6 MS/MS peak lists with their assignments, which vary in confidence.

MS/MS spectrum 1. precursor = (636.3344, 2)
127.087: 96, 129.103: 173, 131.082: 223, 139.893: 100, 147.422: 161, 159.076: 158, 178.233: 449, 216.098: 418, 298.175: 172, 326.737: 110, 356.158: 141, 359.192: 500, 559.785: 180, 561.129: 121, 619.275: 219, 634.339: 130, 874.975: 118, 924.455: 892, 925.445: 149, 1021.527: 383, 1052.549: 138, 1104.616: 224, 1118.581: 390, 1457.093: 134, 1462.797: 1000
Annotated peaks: -
Best candidate: none found
Measured neutral mass: 1270.654 Da

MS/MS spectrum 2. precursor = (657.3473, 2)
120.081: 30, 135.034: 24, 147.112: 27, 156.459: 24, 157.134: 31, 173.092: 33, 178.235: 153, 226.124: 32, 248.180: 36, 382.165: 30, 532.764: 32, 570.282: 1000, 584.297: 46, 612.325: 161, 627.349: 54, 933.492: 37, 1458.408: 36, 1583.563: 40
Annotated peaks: -
Best candidate: none found
Measured neutral mass: 1312.680 Da

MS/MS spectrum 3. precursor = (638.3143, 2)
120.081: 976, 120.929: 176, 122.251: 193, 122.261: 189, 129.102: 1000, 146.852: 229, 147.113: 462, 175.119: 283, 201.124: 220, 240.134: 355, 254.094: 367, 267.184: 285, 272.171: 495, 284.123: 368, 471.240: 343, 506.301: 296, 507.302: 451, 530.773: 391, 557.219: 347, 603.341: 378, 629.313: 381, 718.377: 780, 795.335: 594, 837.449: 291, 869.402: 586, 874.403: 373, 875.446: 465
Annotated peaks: -
Best candidate: not identified
Measured neutral mass: 1274.614 Da

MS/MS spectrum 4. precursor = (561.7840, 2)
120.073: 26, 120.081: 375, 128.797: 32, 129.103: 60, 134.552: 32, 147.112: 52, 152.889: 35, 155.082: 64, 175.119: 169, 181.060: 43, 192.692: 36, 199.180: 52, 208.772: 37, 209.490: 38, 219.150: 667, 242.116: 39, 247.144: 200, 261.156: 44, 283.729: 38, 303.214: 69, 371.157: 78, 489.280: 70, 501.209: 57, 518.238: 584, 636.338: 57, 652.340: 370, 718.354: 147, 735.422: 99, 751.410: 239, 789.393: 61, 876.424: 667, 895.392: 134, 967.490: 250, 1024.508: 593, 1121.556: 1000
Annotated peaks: imm(F) = 120.081, y1-H2O = 129.103, y1 = 147.112, a2 = 219.150, b2 = 247.144, y2 = 261.156, y4-NH3 = 501.209, y4 = 518.238, y6 = 718.354, y7 = 789.393, y8 = 876.424
Best candidate: FVSASLPC[Carbamidomethyl]NK (0.98)
Precursor mass error: -0.4 ppm | Cleavages seen: 6 of 9 | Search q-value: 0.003 | Measured neutral mass: 1121.553 Da

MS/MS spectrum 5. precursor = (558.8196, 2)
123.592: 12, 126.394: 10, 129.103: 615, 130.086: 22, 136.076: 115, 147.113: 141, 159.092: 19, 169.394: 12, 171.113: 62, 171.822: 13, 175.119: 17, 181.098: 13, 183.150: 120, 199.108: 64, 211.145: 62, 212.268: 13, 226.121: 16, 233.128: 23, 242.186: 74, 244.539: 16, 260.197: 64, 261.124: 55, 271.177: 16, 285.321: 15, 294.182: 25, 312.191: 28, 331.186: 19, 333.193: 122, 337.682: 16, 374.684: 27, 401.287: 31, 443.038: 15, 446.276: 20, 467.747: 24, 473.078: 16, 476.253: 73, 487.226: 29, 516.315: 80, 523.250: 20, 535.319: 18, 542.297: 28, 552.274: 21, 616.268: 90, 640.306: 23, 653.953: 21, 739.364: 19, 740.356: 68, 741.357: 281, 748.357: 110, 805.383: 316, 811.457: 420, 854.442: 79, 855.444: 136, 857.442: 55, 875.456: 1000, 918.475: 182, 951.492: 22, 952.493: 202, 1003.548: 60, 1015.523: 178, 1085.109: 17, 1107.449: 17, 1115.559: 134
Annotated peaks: -
Best candidate: unknown
Measured neutral mass: 1115.625 Da

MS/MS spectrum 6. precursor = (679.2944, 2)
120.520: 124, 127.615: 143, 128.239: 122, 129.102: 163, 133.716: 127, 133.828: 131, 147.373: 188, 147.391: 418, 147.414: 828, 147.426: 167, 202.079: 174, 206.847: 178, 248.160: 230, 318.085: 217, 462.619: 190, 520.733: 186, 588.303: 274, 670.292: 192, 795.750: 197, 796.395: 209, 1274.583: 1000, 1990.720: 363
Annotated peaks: -
Best candidate: no confident match
Measured neutral mass: 1356.574 Da

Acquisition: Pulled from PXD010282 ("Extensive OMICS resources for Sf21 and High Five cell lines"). The study's record names Spodoptera frugiperda and Trichoplusia ni. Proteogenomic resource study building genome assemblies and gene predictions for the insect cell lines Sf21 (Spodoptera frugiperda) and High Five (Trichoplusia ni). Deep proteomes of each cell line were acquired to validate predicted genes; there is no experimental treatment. Proteolysis: trypsin. Processing: isotope clusters collapsed and converted to charge 1; other peaks left as measured.